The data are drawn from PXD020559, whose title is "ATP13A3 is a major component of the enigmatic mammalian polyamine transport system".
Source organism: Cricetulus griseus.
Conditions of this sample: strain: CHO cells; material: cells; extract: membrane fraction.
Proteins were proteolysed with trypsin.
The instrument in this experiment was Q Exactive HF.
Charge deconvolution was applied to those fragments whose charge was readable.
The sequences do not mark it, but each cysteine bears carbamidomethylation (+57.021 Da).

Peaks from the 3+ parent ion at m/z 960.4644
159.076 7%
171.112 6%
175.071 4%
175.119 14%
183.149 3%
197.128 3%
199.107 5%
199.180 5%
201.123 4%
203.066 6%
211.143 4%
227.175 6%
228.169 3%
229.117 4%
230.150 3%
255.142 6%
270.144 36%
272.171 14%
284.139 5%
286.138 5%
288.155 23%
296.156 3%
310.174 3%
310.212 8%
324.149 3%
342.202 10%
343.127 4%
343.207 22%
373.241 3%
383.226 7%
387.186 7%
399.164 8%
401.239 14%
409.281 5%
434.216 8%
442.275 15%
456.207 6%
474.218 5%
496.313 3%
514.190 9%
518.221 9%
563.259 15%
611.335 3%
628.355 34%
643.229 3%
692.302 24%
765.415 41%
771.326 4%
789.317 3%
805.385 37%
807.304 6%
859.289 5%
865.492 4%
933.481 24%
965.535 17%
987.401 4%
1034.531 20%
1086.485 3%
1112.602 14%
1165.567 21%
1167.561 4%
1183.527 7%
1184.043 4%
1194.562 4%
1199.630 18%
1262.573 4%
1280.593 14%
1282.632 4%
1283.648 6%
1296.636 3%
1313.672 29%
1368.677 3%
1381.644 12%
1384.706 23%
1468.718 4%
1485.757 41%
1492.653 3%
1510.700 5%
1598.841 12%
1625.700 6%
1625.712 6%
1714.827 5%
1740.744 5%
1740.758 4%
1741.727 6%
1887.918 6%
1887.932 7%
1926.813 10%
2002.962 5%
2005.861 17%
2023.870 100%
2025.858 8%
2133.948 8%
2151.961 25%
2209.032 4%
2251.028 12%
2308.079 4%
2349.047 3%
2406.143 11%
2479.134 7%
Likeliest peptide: SSILLDVKPWDDETDMTKLEECVR
P(correct): 0.99
Other possibilities: none found
Modifications: only the fixed ones | Explained intensity: 52% | Cleavages seen: 20 of 23 | Observed mass: 2878.371 Da | Order not fixed by the main ion series: D12-E13, C22-V23
Peak labels: 175.071 = b2 | 175.119 = y1 | 199.180 = internal-IL-28 | 201.123 = internal-SI | 227.175 = internal-IL | 228.169 = internal-VK | 229.117 = internal-LD | 230.150 = internal-TK | 270.144 = b3-18 | 284.139 = internal-PW | 288.155 = b3 | 342.202 = internal-LLD | 373.241 = a4 | 383.226 = b4-18 | 399.164 = internal-PWD | 401.239 = b4 | 434.216 = y3 | 496.313 = b5-18 | 514.190 = internal-PWDD | 563.259 = y4 | 611.335 = b6-18 | 692.302 = y5 | 805.385 = y6 | 933.481 = y7 | 1034.531 = y8 | 1165.567 = y9 | 1183.527 = y19^2 | 1262.573 = y10-18 | 1280.593 = y10 | 1381.644 = y11 | 1625.712 = y13 | 1714.827 = b15 | 1740.744 = y14 | 1926.813 = y15 | 2005.861 = y16-18 | 2023.870 = y16 | 2133.948 = y17-18 | 2151.961 = y17 | 2251.028 = y18 | 2349.047 = y19-17 | 2479.134 = y20